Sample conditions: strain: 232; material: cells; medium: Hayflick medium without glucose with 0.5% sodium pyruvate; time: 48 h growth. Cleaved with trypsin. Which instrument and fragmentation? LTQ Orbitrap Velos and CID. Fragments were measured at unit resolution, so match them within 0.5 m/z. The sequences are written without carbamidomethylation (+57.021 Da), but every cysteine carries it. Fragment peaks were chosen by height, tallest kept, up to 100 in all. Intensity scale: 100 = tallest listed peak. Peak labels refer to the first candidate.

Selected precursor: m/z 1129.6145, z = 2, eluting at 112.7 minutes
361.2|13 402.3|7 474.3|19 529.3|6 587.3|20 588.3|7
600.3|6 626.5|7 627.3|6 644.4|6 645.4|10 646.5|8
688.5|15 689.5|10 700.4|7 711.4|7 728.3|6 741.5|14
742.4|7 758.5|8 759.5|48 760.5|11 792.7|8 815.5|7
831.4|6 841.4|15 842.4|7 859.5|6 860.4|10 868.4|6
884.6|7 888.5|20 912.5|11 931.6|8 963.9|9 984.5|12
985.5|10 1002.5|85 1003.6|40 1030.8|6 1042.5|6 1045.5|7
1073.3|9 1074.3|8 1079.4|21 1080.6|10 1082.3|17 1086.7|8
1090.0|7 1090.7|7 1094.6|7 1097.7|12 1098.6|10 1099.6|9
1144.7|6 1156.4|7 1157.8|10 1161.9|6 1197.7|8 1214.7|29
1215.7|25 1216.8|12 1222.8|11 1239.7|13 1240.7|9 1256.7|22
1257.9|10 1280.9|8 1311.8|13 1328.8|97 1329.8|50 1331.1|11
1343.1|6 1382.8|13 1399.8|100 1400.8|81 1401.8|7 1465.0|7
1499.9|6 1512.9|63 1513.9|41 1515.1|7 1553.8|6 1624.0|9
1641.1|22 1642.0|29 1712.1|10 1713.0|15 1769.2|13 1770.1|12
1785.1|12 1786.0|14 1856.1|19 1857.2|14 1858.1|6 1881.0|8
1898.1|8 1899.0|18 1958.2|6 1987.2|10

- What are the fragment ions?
  361.2: y3+; 474.3: y4+; 587.3: y5+; 688.5: y6+; 759.5: y7+; 888.5: y8+; 1002.5: y9+; 1214.7: y11+; 1328.8: y12+; 1399.8: y13+; 700.4: y13++; 1512.9: y14+; 1641.1: y15+; 1712.1: y16+; 1769.2: y17+; 1856.1: y18+; 1030.8: y20++; 859.5: b9+; 1256.7: b13+; 1499.9: b15+; 1785.1: b18+; 1898.1: b19+; 741.5: y7-H2O+; 984.5: y9-H2O+; 1097.7: y10-H2O+; 1197.7: y11-NH3+; 1311.8: y12-NH3+; 1382.8: y13-NH3+; 529.3: b6-H2O+; 600.3: b7-H2O+; 728.3: b8-H2O+; 841.4: b9-H2O+; 912.5: b10-H2O+; 1239.7: b13-NH3+; 1553.8: b16-NH3+; 1881.0: b19-NH3+; 831.4: a9+; 588.3: y5+ iso1; 760.5: y7+ iso1; 1003.6: y9+ iso1; 1215.7: y11+ iso1; 1240.7: b13-NH3+ iso1; 1257.9: b13+ iso1; 1329.8: y12+ iso1; 1400.8: y13+ iso1; 1513.9: y14+ iso1; 1770.1: y17+ iso1; 1786.0: b18+ iso1; 1857.2: y18+ iso1

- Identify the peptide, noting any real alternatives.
  TPGFSGAQLANVINEATLLSVR
Confidence: confident, 99%

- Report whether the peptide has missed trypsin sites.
  The peptide contains none.